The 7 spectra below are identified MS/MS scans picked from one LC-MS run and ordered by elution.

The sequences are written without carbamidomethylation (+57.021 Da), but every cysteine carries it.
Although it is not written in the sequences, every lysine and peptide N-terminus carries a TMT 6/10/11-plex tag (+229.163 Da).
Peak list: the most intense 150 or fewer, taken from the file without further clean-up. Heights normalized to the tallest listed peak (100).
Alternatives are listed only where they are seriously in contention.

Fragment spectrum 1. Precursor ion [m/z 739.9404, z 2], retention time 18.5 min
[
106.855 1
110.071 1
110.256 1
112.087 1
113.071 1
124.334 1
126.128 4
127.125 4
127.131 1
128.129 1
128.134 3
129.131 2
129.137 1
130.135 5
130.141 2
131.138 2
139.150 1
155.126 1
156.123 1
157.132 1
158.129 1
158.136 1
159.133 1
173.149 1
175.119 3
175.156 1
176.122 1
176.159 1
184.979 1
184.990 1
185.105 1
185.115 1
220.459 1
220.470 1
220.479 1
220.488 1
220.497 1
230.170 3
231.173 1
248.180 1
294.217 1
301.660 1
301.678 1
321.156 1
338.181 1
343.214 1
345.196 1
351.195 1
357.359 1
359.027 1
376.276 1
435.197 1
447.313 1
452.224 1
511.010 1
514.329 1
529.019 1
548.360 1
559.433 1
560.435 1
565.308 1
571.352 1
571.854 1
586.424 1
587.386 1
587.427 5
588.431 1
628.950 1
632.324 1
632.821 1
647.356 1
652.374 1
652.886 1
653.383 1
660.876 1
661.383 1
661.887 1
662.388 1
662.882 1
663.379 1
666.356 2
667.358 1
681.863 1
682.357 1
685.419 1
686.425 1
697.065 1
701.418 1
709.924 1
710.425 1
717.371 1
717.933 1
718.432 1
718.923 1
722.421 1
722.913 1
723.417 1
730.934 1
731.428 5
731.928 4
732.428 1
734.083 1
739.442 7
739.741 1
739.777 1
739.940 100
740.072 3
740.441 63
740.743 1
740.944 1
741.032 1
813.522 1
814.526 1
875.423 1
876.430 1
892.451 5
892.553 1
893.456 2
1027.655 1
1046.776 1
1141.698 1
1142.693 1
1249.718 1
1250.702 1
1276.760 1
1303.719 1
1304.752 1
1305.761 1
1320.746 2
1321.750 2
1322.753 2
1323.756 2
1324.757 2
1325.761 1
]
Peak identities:
175.12: y1+ +R
338.18: y2+ +Y
452.22: y3+ +N
565.31: y4+ +I
666.36: y5+ +T
892.45: y7+ +PE
587.43: b1+ +K
813.52: b3+ +PE
1027.66: b5+ +TI
514.33: b5++
1141.70: b6+ +N
571.35: b6++
1304.75: b7+ +Y
652.89: b7++
321.16: y2-NH3+
435.20: y3-NH3+
875.42: y7-NH3+
559.43: a1+
1276.76: a7+
730.93: parent-H2O++
731.43: parent-NH3++
739.94: parent++
112.09: imm R-NH3
230.17: whole tag
126.13: reporter
127.13: reporter
127.13: reporter
128.13: reporter
128.13: reporter
129.13: reporter
129.14: reporter
130.14: reporter
130.14: reporter
131.14: reporter
176.12: y1+ isotope
231.17: whole tag isotope
560.44: a1+ isotope
571.85: b6++ isotope
588.43: b1+ isotope
653.38: b7++ isotope
667.36: y5+ isotope
731.93: parent-NH3++ isotope
732.43: parent-NH3++ 2nd isotope
740.44: parent++ isotope
740.94: parent++ 2nd isotope
814.53: b3+ isotope
876.43: y7-NH3+ isotope
893.46: y7+ isotope
1142.69: b6+ isotope
1305.76: b7+ isotope
Peptide candidates:
1. KPETINYR, probability 0.99

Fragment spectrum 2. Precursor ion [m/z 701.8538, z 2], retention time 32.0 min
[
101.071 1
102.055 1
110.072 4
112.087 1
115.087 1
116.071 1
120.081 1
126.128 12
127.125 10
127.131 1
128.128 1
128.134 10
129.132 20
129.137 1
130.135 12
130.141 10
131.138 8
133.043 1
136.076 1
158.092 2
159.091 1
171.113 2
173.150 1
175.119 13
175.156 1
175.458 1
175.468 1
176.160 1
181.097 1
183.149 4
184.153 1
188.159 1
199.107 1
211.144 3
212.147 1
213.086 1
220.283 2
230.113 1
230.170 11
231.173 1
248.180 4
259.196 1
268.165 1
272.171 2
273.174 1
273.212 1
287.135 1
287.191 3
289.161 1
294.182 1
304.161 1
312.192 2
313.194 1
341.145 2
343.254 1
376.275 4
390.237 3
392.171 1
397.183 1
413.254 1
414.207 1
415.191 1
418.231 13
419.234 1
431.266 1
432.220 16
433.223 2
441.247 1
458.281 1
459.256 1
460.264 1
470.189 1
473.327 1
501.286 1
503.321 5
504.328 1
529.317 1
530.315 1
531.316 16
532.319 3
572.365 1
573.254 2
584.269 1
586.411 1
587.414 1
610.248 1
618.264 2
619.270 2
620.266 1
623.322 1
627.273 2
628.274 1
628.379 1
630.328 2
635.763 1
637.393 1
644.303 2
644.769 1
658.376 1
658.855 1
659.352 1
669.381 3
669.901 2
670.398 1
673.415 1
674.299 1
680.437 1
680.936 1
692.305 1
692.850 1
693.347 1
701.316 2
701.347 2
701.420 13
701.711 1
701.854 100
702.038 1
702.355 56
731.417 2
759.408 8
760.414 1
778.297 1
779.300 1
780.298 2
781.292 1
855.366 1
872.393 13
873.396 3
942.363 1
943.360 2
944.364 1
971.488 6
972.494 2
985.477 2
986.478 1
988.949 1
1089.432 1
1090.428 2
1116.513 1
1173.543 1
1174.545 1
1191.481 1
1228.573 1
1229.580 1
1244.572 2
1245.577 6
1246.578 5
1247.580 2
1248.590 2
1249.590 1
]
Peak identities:
175.12: y1+ +R
304.16: y2+ +E
432.22: y3+ +Q
644.30: y5+ +PD
872.39: y7+ +PM
985.48: y8+ +I
1116.51: y9+ +M
287.19: b1+ +G
418.23: b2+ +M
531.32: b3+ +I
759.41: b5+ +PM
971.49: b7+ +PD
158.09: y1-NH3+
287.14: y2-NH3+
414.21: y3-H2O+
415.19: y3-NH3+
627.27: y5-NH3+
855.37: y7-NH3+
259.20: a1+
390.24: a2+
503.32: a3+
731.42: a5+
692.85: parent-H2O++
693.35: parent-NH3++
701.85: parent++
183.15: internal IP-CO
211.14: internal IP
213.09: internal PD
341.15: internal PDQ
470.19: internal PDQE
101.07: imm Q
102.06: imm E
112.09: imm R-NH3
230.17: whole tag
126.13: reporter
127.13: reporter
127.13: reporter
128.13: reporter
128.13: reporter
129.13: reporter
129.14: reporter
130.14: reporter
130.14: reporter
131.14: reporter
184.15: internal IP-CO isotope
212.15: internal IP isotope
231.17: whole tag isotope
419.23: b2+ isotope
433.22: y3+ isotope
504.33: a3+ isotope
532.32: b3+ isotope
628.27: y5-NH3+ isotope
702.36: parent++ isotope
760.41: b5+ isotope
873.40: y7+ isotope
972.49: b7+ isotope
986.48: y8+ isotope
Peptide candidates:
1. GMIPMPDQER, probability 0.99

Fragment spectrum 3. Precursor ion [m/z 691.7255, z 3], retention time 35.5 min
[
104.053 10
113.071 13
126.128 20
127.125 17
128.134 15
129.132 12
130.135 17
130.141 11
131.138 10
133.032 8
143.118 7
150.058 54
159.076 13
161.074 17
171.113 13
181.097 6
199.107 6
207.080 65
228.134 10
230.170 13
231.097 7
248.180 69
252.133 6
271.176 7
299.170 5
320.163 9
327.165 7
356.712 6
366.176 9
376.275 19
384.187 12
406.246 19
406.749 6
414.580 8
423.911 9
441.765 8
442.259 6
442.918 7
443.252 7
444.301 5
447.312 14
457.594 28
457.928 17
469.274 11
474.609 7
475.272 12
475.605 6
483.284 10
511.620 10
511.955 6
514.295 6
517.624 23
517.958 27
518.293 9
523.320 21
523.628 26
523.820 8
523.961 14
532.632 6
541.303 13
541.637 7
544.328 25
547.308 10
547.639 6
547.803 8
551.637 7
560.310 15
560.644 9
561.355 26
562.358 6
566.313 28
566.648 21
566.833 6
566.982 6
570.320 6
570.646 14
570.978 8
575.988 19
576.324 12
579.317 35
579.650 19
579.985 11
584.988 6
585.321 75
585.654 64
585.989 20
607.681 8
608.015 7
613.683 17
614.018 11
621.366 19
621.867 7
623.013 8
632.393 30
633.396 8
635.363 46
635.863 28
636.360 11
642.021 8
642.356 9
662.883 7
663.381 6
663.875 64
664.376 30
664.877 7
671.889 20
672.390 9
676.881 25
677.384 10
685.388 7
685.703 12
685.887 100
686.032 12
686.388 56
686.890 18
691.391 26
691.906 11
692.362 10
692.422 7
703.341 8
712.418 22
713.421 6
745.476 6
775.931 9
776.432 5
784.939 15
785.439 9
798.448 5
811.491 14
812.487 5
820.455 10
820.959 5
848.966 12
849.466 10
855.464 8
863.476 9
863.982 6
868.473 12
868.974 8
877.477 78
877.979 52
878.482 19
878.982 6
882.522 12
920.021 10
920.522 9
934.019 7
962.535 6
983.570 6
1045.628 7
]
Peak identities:
376.28: y1+ +K
447.31: y2+ +A
561.36: y3+ +N
632.39: y4+ +A
745.48: y5+ +L
544.33: b4+
712.42: b6+ +PA
811.49: b7+ +V
882.52: b8+ +A
983.57: b9+ +T
230.17: whole tag
126.13: reporter
127.13: reporter
128.13: reporter
129.13: reporter
130.14: reporter
130.14: reporter
131.14: reporter
562.36: y3+ isotope
633.40: y4+ isotope
713.42: b6+ isotope
Peptide candidates:
1. TGGVPAVATEESLANAK, probability 0.90

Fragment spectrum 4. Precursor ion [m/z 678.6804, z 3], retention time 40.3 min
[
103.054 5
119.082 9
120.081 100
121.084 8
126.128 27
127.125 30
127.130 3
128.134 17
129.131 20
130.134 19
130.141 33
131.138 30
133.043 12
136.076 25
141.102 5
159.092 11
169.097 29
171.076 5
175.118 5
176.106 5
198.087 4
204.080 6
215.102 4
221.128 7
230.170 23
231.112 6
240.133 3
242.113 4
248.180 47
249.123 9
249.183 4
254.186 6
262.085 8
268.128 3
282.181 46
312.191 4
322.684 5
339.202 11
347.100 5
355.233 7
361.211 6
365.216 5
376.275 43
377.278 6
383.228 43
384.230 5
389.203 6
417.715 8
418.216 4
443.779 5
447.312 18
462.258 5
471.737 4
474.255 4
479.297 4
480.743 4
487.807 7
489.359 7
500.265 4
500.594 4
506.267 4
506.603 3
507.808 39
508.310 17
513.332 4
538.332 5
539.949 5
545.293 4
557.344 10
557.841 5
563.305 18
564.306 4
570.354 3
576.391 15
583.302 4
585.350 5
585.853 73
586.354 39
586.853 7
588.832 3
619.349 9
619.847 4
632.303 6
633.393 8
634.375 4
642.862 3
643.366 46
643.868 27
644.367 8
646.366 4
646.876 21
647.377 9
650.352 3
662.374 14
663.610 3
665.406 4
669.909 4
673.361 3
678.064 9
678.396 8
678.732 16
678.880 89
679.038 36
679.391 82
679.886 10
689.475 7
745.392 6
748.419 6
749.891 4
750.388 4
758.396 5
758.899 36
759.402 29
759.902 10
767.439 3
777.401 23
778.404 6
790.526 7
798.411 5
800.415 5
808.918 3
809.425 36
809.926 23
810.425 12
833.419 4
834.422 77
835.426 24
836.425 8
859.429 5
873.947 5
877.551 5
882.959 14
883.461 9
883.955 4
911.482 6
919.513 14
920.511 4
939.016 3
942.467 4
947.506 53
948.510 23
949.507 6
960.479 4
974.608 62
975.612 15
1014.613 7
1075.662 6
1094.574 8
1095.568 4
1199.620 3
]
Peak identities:
376.28: y1+ +K
447.31: y2+ +A
633.39: y3+ +W
748.42: y4+ +D
911.48: y5+ +Y
632.30: b4+
745.39: b5+ +I
859.43: b6+ +N
960.48: b7+ +T
942.47: b7-H2O+
136.08: imm Y
159.09: imm W
230.17: whole tag
126.13: reporter
127.13: reporter
127.13: reporter
128.13: reporter
129.13: reporter
130.13: reporter
130.14: reporter
131.14: reporter
377.28: y1+ isotope
Peptide candidates:
1. DGETINTYYDWAK, probability 0.90

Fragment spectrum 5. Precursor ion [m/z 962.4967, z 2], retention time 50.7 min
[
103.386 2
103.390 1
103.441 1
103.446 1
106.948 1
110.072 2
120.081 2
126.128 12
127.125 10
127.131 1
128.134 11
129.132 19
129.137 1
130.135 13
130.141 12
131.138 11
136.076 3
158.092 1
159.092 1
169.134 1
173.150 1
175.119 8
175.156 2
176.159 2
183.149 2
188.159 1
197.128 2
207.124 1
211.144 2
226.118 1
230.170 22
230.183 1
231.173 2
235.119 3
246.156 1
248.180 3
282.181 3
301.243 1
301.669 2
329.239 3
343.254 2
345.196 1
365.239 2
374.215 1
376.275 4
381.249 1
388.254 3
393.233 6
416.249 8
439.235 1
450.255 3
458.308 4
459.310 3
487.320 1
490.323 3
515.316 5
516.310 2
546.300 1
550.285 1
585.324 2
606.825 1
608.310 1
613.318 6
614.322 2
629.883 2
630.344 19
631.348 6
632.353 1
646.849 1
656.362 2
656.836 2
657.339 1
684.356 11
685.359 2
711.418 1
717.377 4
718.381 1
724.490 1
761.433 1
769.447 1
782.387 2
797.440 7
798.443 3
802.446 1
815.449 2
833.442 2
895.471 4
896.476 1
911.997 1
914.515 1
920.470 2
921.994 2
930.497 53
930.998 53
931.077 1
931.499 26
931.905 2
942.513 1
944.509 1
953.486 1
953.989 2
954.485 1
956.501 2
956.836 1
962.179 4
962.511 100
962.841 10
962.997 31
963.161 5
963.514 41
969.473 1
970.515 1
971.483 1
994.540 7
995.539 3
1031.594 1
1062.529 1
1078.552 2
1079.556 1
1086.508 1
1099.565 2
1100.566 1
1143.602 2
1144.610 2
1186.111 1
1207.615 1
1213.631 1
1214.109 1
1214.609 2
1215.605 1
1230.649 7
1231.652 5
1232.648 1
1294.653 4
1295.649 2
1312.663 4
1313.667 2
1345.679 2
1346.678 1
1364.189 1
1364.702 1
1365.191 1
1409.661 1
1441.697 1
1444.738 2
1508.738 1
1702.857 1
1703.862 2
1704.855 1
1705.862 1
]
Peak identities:
175.12: y1+ +R
246.16: y2+ +A
1207.62: y11+
1294.65: y12+ +S
1409.66: y13+ +D
1508.74: y14+ +V
416.25: b1+ +W
515.32: b2+ +V
630.34: b3+ +D
717.38: b4+ +S
970.52: b7+ +PGV
1099.57: b8+ +E
158.09: y1-NH3+
761.43: y7-CH4SO+
1230.65: y12-CH4SO+
1345.68: y13-CH4SO+
1444.74: y14-CH4SO+
388.25: a1+
487.32: a2+
930.50: parent-CH4SO++
953.49: parent-H2O++
120.08: imm F
159.09: imm W
230.17: whole tag
126.13: reporter
127.13: reporter
127.13: reporter
128.13: reporter
129.13: reporter
129.14: reporter
130.14: reporter
130.14: reporter
131.14: reporter
231.17: whole tag isotope
631.35: b3+ isotope
632.35: b3+ 2nd isotope
718.38: b4+ isotope
931.00: parent-CH4SO++ isotope
931.50: parent-CH4SO++ 2nd isotope
953.99: parent-H2O++ isotope
954.49: parent-H2O++ 2nd isotope
1100.57: b8+ isotope
1231.65: y12-CH4SO+ isotope
1232.65: y12-CH4SO+ 2nd isotope
1295.65: y12+ isotope
1346.68: y13-CH4SO+ isotope
Peptide candidates:
1. WVDSPGVELFTAM(ox)AR, probability 0.99

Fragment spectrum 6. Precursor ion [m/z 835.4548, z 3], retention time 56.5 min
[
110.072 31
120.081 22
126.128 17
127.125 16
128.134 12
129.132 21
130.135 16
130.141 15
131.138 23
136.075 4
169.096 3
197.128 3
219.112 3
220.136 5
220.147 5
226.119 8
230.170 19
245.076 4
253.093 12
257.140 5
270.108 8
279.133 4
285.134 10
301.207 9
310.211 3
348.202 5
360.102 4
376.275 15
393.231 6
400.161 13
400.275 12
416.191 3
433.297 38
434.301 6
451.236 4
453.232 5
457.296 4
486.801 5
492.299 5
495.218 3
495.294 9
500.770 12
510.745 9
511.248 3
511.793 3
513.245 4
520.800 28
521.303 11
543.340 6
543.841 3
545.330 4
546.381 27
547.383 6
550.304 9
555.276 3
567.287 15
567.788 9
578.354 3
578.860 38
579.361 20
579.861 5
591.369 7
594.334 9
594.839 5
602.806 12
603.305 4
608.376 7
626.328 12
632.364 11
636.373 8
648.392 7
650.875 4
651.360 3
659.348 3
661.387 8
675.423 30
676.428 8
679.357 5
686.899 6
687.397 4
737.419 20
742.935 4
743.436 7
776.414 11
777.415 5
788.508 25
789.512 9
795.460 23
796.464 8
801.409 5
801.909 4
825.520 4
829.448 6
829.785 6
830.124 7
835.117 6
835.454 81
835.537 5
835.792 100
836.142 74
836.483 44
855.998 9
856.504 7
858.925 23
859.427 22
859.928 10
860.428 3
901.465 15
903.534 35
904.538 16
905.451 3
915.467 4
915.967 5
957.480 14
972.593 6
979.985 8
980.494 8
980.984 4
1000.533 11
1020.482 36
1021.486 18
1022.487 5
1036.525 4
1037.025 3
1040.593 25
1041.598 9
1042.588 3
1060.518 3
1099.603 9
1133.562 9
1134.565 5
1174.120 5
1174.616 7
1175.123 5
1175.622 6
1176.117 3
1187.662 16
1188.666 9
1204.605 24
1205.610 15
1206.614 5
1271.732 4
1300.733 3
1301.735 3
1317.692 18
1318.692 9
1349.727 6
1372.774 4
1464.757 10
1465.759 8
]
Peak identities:
376.28: y1+ +K
433.30: y2+ +G
546.38: y3+ +L
675.42: y4+ +E
788.51: y5+ +I
903.53: y6+ +D
1040.59: y7+ +H
520.80: y7++
1187.66: y8+ +F
594.33: y8++
650.88: y9++ +I
742.94: y11++ +LA
301.21: b1+ +A
400.28: b2+ +V
457.30: b3+ +G
661.39: b5+ +GF
776.41: b6+ +D
905.45: b7+ +E
1020.48: b8+ +D
1133.56: b9+ +L
1204.61: b10+ +A
1317.69: b11+ +I
1464.76: b12+ +F
801.41: b13++ +H
858.93: b14++ +D
915.47: b15++ +I
979.99: b16++ +E
1036.53: b17++ +L
511.79: y7-H2O++
829.45: parent-H2O+++
835.45: parent+++
245.08: internal DE
253.09: internal HD
257.14: internal FH-CO
285.13: internal FH
360.10: internal DED
400.16: internal FHD
495.22: internal HDIE
513.25: internal IFHD
110.07: imm H
120.08: imm F
230.17: whole tag
126.13: reporter
127.13: reporter
128.13: reporter
129.13: reporter
130.14: reporter
130.14: reporter
131.14: reporter
434.30: y2+ isotope
521.30: y7++ isotope
547.38: y3+ isotope
594.84: y8++ isotope
676.43: y4+ isotope
777.42: b6+ isotope
789.51: y5+ isotope
801.91: b13++ isotope
829.79: parent-H2O+++ isotope
830.12: parent-H2O+++ 2nd isotope
835.79: parent+++ isotope
859.43: b14++ isotope
859.93: b14++ 2nd isotope
860.43: b14++ 3rd isotope
904.54: y6+ isotope
915.97: b15++ isotope
980.49: b16++ isotope
1021.49: b8+ isotope
1022.49: b8+ 2nd isotope
1037.03: b17++ isotope
1041.60: y7+ isotope
1134.57: b9+ isotope
1188.67: y8+ isotope
1205.61: b10+ isotope
1206.61: b10+ 2nd isotope
1318.69: b11+ isotope
1465.76: b12+ isotope
Peptide candidates:
1. AVGGFDEDLAIFHDIELGK, probability 0.99

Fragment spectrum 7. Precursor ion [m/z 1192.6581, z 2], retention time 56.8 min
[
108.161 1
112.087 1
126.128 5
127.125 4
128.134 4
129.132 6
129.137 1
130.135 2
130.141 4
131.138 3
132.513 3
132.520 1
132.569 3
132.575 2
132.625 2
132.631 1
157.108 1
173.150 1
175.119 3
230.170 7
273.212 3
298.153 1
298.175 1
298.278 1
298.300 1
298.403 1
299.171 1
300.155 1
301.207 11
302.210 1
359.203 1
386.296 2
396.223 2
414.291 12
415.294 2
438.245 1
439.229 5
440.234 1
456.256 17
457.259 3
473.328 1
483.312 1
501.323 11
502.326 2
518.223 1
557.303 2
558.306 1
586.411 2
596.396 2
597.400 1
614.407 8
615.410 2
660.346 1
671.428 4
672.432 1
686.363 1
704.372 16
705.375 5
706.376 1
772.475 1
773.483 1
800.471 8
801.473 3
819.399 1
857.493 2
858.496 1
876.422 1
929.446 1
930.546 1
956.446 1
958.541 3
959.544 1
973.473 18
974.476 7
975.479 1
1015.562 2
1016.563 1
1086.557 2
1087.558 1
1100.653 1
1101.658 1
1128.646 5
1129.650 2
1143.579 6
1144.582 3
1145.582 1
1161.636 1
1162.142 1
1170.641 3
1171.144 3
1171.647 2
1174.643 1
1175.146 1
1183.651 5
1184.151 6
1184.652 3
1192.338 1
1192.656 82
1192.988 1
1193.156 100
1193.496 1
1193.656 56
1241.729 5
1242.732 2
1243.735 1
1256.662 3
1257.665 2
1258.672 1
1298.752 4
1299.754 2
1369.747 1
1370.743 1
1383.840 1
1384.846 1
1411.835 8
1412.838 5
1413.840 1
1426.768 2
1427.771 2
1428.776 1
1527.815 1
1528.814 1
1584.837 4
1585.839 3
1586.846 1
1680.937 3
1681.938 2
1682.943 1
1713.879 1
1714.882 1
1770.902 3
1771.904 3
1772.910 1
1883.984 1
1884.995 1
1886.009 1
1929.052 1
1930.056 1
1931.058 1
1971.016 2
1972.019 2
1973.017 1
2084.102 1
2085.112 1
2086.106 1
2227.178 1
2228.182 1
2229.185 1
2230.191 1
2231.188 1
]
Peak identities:
175.12: y1+ +R
359.20: y3+ +PS
456.26: y4+ +P
557.30: y5+ +T
704.37: y6+ +F
819.40: y7+ +D
876.42: y8+ +G
973.47: y9+ +P
1086.56: y10+ +L
1143.58: y11+ +G
1256.66: y12+ +L
1369.75: y13+ +L
1426.77: y14+ +G
1527.82: y15+ +T
1584.84: y16+ +G
1713.88: y17+ +E
1770.90: y18+ +G
1883.98: y19+ +L
1971.02: y20+ +S
2084.10: y21+ +L
301.21: b1+ +A
414.29: b2+ +L
501.32: b3+ +S
614.41: b4+ +L
671.43: b5+ +G
800.47: b6+ +E
857.49: b7+ +G
958.54: b8+ +T
1015.56: b9+ +G
1128.65: b10+ +L
1241.73: b11+ +L
1298.75: b12+ +G
1411.84: b13+ +L
1680.94: b16+ +PGD
1929.05: b18+ +FT
157.11: y1-H2O+
438.25: y4-H2O+
439.23: y4-NH3+
686.36: y6-H2O+
956.45: y9-NH3+
483.31: b3-H2O+
596.40: b4-H2O+
273.21: a1+
386.30: a2+
473.33: a3+
586.41: a4+
772.48: a6+
930.55: a8+
1100.65: a10+
1383.84: a13+
1183.65: parent-H2O++
1192.66: parent++
300.16: internal LGE
518.22: internal PGDFT
112.09: imm R-NH3
230.17: whole tag
126.13: reporter
127.13: reporter
128.13: reporter
129.13: reporter
129.14: reporter
130.14: reporter
130.14: reporter
131.14: reporter
302.21: b1+ isotope
415.29: b2+ isotope
440.23: y4-NH3+ isotope
457.26: y4+ isotope
502.33: b3+ isotope
558.31: y5+ isotope
597.40: b4-H2O+ isotope
615.41: b4+ isotope
672.43: b5+ isotope
705.38: y6+ isotope
706.38: y6+ 2nd isotope
773.48: a6+ isotope
801.47: b6+ isotope
858.50: b7+ isotope
959.54: b8+ isotope
974.48: y9+ isotope
975.48: y9+ 2nd isotope
1016.56: b9+ isotope
1087.56: y10+ isotope
1101.66: a10+ isotope
1129.65: b10+ isotope
1144.58: y11+ isotope
1145.58: y11+ 2nd isotope
1184.15: parent-H2O++ isotope
1184.65: parent-H2O++ 2nd isotope
1193.16: parent++ isotope
1193.66: parent++ 2nd isotope
1242.73: b11+ isotope
1243.74: b11+ 2nd isotope
1257.67: y12+ isotope
1258.67: y12+ 2nd isotope
1299.75: b12+ isotope
1370.74: y13+ isotope
1384.85: a13+ isotope
1412.84: b13+ isotope
1413.84: b13+ 2nd isotope
1427.77: y14+ isotope
1428.78: y14+ 2nd isotope
1528.81: y15+ isotope
1585.84: y16+ isotope
1586.85: y16+ 2nd isotope
1681.94: b16+ isotope
1682.94: b16+ 2nd isotope
1714.88: y17+ isotope
1771.90: y18+ isotope
1772.91: y18+ 2nd isotope
1885.00: y19+ isotope
1886.01: y19+ 2nd isotope
1930.06: b18+ isotope
1931.06: b18+ 2nd isotope
1972.02: y20+ isotope
1973.02: y20+ 2nd isotope
2085.11: y21+ isotope
2086.11: y21+ 2nd isotope
Peptide candidates:
1. ALSLGEGTGLLGLPGDFTPPSR, probability 0.99

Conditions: Sample species: Oceanidesulfovibrio marinus. Sample details: run type: fraction series; strain: CS1; material: cells. The protein sample was treated with trypsin for digestion. The peptide ions were fragmented by HCD; the mass spectrometer was Q Exactive Plus.